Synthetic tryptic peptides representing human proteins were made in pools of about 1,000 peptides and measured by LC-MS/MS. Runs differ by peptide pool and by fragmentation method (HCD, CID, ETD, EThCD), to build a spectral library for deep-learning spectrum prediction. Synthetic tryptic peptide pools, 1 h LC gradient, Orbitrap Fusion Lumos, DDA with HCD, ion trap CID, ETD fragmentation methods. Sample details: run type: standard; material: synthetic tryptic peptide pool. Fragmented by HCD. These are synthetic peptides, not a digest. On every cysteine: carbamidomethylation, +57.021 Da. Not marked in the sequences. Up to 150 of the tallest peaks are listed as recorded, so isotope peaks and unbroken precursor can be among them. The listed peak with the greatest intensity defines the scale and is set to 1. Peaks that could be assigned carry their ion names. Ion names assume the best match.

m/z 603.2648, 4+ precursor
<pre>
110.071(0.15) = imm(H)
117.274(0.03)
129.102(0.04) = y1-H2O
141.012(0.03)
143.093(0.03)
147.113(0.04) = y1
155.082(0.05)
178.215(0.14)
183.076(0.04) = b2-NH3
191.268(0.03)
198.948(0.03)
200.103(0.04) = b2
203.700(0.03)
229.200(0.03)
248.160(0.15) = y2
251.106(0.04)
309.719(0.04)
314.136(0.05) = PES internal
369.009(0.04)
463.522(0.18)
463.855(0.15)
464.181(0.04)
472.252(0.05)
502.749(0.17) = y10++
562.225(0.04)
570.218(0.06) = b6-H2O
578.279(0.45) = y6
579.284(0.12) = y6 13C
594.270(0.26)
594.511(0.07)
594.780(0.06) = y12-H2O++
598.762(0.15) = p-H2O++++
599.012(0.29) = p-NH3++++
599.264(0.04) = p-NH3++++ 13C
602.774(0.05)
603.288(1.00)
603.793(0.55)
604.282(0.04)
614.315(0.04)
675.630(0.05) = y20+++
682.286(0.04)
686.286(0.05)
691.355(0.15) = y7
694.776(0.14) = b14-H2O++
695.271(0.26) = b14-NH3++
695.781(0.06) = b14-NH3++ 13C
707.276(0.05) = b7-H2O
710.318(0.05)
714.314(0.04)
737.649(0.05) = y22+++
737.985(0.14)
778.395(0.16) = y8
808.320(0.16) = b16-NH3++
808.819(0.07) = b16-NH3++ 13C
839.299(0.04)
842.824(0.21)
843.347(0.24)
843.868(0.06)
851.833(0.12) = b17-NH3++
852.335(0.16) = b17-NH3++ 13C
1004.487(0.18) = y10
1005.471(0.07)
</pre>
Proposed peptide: QAADSDHPSSAHSDPESLGGTDTK
Reliability: fairly confident
Calculated monoisotopic mass: 2409.0317 Da; Precursor error: -0.6 ppm; Share of listed intensity explained: 47%; Backbone bonds with an ion: 8 of 23; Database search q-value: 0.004; Order taken from the database: Q1-A2, A3-D4, S5-D14, P15-E16, G19-D22